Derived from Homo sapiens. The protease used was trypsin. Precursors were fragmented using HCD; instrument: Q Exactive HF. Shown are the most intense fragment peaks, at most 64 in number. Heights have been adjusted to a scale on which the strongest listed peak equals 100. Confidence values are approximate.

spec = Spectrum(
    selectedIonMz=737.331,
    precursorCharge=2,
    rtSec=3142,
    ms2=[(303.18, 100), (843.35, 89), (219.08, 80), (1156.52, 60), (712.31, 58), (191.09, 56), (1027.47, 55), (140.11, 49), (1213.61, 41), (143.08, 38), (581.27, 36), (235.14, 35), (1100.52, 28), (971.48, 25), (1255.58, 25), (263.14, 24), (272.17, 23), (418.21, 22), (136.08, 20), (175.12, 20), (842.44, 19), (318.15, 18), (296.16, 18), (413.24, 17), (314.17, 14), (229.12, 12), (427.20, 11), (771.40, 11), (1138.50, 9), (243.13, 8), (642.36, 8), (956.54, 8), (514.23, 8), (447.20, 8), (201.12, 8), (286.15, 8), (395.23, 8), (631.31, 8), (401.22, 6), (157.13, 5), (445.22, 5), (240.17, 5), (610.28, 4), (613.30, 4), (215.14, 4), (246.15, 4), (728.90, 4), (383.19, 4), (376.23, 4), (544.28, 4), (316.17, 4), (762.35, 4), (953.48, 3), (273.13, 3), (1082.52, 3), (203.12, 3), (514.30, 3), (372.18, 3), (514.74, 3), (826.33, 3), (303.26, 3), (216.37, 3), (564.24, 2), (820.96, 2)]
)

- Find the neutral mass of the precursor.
  Computed: 1472.647 Da. Method: (m/z − 1.00728) × 2.

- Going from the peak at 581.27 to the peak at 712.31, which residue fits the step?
  The two peaks differ by 131.04; this matches methionine (M), residue mass 131.04.

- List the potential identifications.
    SMVEK[Propionyl]MMYDQR 90%

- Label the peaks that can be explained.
  immonium Y (136.08), y1 (175.12), a2 (191.09), int. VE-CO (201.12), b2 (219.08), int. VE (229.12), y2-NH3 (286.15), int. EK[Propionyl]-H2O (296.16), y2 (303.18), int. EK[Propionyl] (314.17), int. K[Propionyl]M (316.17), b3 (318.15), int. VEK[Propionyl]-H2O (395.23), int. VEK[Propionyl] (413.24), y3 (418.21), int. EK[Propionyl]M-H2O (427.20), int. EK[Propionyl]M (445.22), b4 (447.20), int. MVEK[Propionyl] (544.28), y4-NH3 (564.24), y4 (581.27), b5-H2O (613.30), b5 (631.31), y5 (712.31), b6 (762.35), y6-NH3 (826.33), y6 (843.35), y7 (1027.47), y8-H2O (1138.50), y8 (1156.52), y9 (1255.58)

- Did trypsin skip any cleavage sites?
  Missed cleavages: none.

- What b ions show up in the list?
  b2, b3, b4, b5 and b6.

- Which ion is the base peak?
  The peak at m/z 303.18 comes from y2, that is, the last 2 residues (QR), charge 1+.